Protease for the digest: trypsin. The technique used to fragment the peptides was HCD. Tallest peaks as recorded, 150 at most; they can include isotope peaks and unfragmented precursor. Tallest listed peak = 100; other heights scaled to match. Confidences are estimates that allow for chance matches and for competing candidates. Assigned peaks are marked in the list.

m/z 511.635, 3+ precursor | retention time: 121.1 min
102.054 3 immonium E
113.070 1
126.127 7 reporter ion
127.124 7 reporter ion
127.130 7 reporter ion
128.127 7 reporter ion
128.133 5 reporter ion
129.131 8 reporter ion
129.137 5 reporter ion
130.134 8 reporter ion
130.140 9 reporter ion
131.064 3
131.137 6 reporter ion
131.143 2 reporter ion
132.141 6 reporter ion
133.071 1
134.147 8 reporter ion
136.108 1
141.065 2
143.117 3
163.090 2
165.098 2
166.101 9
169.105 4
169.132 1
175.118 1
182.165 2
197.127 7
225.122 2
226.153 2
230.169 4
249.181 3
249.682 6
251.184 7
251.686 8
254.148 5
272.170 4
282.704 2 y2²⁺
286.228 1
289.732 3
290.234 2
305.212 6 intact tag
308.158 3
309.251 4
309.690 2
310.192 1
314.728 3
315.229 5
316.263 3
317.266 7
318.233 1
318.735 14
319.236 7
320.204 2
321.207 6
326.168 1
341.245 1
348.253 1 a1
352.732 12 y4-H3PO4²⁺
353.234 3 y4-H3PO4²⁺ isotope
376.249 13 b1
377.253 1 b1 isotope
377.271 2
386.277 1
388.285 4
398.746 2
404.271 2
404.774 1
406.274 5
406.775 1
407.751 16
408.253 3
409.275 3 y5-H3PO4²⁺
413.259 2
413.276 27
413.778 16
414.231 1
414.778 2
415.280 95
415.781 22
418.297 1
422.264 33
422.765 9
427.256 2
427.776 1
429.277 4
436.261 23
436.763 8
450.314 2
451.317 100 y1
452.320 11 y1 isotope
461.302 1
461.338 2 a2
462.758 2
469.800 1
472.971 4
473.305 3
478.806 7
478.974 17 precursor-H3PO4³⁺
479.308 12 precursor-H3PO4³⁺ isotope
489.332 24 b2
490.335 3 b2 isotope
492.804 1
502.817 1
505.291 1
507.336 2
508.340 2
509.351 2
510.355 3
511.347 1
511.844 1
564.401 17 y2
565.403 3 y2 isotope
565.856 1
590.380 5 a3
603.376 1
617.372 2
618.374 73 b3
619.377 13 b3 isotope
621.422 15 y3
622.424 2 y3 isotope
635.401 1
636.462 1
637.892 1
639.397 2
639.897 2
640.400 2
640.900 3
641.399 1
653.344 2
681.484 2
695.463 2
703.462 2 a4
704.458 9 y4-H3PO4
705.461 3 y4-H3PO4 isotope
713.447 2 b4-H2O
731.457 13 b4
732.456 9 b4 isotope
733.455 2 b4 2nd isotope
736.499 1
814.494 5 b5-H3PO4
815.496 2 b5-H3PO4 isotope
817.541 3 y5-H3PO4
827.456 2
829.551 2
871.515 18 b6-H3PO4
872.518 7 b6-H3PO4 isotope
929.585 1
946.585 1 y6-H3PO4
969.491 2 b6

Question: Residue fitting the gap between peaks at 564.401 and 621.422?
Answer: Between the peaks lies a gap of 57.021, matching glycine (G), for which the residue mass is 57.021.

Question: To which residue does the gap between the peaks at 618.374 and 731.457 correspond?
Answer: Between the peaks lies a gap of 113.083, matching leucine or isoleucine (L/I), for which the residue mass is 113.084.

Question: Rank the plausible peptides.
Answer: [TMTpro]-ALELT[Phospho]GLK[TMTpro] [confident, 99%]

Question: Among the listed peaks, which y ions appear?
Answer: y1, y2 and y3.

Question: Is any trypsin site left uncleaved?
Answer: There are none.

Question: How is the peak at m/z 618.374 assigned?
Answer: For m/z 618.374, the assignment is b3: the first 3 residues (ALE), charge 1+.